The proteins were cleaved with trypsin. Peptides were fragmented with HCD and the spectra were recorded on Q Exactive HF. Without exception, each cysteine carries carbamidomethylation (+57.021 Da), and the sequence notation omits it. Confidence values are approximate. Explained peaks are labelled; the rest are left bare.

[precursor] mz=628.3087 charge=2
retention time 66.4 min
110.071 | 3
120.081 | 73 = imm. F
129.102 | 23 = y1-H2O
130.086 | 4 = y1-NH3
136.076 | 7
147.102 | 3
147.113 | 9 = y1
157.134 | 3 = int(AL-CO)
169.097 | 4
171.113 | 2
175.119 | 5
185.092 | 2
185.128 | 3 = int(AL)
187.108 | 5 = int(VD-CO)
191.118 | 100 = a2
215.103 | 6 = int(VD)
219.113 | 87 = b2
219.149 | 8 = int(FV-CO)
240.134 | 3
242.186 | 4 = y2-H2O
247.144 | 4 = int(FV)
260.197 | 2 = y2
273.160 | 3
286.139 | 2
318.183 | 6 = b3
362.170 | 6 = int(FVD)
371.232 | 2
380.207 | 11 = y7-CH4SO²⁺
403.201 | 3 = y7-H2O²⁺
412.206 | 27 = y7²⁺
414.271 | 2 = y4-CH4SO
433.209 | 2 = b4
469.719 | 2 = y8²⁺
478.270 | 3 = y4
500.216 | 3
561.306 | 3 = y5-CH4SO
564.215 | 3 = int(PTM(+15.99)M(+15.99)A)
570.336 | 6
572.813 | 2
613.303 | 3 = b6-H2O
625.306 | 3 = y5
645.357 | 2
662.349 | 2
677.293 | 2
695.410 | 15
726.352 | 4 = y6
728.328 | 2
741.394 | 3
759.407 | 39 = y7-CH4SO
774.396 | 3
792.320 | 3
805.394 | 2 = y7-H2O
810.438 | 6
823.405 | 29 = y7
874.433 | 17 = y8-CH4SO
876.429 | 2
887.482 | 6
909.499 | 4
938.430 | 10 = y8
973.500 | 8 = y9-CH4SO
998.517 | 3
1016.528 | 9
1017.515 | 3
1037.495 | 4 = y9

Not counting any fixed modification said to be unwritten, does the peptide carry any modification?
Yes. To be listed: oxidation on M7 and oxidation on M8.

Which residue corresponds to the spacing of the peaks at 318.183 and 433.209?
Observed difference: 115.026. Matching residue: aspartate (D). Residue mass: 115.027.

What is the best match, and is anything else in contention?
AFVDPTM(+15.99)M(+15.99)ALK, 0.99

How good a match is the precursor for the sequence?
Error in ppm: +3.2 (calculated m/z 628.3067).

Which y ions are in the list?
y1, y2, y4, y5, y6, y7, y8 and y9.

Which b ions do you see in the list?
b2, b3 and b4.